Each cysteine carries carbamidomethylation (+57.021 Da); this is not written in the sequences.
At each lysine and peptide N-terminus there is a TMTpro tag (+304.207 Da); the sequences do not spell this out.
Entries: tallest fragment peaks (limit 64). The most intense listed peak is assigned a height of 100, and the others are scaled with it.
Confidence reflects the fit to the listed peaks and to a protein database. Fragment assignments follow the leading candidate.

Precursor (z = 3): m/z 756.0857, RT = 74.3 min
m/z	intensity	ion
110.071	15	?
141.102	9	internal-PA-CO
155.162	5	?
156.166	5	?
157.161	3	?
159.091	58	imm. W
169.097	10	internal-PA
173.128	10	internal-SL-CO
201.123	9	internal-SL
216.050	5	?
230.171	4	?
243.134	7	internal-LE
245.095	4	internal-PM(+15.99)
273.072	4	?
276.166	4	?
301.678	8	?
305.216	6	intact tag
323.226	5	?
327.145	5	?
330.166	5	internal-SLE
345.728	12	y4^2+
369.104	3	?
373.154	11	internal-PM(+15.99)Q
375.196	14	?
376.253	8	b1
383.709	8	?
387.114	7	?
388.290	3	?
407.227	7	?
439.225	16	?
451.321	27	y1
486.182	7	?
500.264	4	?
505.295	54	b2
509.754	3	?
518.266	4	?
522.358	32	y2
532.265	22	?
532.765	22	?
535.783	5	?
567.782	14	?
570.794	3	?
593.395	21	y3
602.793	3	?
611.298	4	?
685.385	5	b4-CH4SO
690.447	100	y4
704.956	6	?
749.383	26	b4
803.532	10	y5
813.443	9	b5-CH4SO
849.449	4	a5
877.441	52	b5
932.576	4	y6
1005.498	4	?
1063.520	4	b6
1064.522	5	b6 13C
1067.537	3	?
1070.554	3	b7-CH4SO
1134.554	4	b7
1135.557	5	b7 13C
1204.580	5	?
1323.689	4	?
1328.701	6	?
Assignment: AEPM(+15.99)QWASLELPAAK
Estimated confidence: 99%
Other candidates: none
Theoretical neutral mass: 2265.2324 Da
Precursor mass error: +1.2 ppm
Share of listed intensity explained: 68%
Cleavages seen: 12 of 14
From protein: Cysteine and histidine-rich domain-containing protein 1 (CHORDC1, Q9UHD1)
Species: Homo sapiens

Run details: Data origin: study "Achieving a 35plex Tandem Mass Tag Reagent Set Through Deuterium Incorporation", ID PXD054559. The origin of the sample is Homo sapiens. Conditions of this sample: material: cells. Protein digestion was performed with trypsin. Fragmentation | HCD.